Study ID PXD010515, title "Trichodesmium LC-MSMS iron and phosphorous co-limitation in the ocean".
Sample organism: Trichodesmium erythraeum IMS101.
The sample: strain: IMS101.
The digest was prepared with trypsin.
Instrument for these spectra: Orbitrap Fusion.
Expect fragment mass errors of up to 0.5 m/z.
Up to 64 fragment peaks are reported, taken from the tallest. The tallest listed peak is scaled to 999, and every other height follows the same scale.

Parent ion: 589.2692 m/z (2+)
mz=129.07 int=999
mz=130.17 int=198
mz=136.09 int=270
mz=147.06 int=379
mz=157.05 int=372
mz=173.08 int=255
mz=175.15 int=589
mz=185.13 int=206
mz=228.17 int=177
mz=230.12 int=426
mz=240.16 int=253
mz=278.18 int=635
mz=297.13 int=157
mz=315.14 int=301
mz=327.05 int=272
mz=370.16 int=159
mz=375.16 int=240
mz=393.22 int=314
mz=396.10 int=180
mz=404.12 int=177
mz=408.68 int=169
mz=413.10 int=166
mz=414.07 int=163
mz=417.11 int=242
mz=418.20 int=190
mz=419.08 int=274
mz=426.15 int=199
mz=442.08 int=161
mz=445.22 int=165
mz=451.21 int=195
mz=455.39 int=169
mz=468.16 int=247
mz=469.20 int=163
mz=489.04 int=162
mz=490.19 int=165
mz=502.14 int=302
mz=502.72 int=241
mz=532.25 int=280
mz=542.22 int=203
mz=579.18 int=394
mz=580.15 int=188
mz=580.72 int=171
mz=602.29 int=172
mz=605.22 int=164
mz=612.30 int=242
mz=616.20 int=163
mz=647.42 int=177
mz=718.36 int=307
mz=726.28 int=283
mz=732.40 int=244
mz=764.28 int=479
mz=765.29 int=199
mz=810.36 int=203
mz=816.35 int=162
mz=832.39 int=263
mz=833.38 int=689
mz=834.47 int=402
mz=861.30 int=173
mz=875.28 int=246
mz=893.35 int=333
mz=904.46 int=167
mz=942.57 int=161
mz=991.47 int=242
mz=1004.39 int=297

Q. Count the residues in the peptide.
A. Residue count: 10.

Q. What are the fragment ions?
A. 129.07: a2, 278.18: y2, 764.28: y6, 579.18: y4, 147.06: y1, 157.05: b2, 893.35: y7, 393.22: y3, 1004.39: y8-NH3, 375.16: y3-H2O, 765.29: y6+i, 396.10: b4-H2O

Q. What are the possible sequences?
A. {"GVQEGQWDMK": "near certain, 99%"}

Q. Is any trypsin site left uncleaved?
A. No missed sites.

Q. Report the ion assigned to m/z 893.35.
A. Assignment for m/z 893.35: y7, i.e. the last 7 residues (EGQWDMK), charge 1+.

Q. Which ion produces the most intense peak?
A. The ion at m/z 129.07 is a2, corresponding to the first 2 residues (GV), charge 1+, minus CO.

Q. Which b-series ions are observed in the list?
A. b2.